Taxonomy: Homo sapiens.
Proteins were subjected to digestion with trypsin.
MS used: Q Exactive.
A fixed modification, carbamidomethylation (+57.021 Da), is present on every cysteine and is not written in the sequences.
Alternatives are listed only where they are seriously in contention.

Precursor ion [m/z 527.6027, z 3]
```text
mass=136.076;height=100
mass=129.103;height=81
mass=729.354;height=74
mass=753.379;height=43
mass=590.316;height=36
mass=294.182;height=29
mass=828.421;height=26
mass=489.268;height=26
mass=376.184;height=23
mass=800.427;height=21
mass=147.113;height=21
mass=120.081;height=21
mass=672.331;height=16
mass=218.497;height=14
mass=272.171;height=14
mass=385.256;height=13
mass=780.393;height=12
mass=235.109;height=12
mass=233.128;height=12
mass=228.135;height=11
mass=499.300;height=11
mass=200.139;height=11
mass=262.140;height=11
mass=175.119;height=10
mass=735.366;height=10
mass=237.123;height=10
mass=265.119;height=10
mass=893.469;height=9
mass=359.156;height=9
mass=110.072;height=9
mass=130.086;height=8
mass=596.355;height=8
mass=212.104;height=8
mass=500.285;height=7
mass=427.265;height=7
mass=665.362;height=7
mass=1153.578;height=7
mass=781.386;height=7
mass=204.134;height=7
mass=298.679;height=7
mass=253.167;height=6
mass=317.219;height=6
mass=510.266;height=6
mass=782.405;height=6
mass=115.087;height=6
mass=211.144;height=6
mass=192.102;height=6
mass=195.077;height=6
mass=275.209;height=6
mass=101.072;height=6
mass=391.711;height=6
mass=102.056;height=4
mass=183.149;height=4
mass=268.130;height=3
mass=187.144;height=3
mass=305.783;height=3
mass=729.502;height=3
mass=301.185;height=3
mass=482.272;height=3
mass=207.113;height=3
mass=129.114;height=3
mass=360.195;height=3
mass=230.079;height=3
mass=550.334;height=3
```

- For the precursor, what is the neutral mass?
  It comes to 1579.786 Da, via (m/z − 1.00728) × 3.

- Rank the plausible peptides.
  1. LRTEGDGVYTLNDK: confident, 99%

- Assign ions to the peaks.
  Y immonium 136.08 | y1-H2O+ 129.10 | b7+ 729.35 | y6+ 753.38 | y5+ 590.32 | b8+ 828.42 | y4+ 489.27 | y3+ 376.18 | a8+ 800.43 | y1+ 147.11 | b6+ 672.33 | int(LN) 228.14 | y2+ 262.14 | y6-H2O+ 735.37 | int(YT-CO) 237.12 | int(YT) 265.12 | y3-NH3+ 359.16 | y1-NH3+ 130.09 | b4+ 500.29 | b2-NH3+ 253.17 | E immonium 102.06 | b4-H2O+ 482.27 | R immonium 129.11 | int(ND) 230.08
Probable co-eluting peptide: AKVQPYLDDFQKK, charge 3, m/z 527.29; its peaks: b2+ 200.14 | y2+ 275.21 | b4+ 427.27 | y4+ 550.33 | y5+ 665.36 | y6+ 780.39 | y7+ 893.47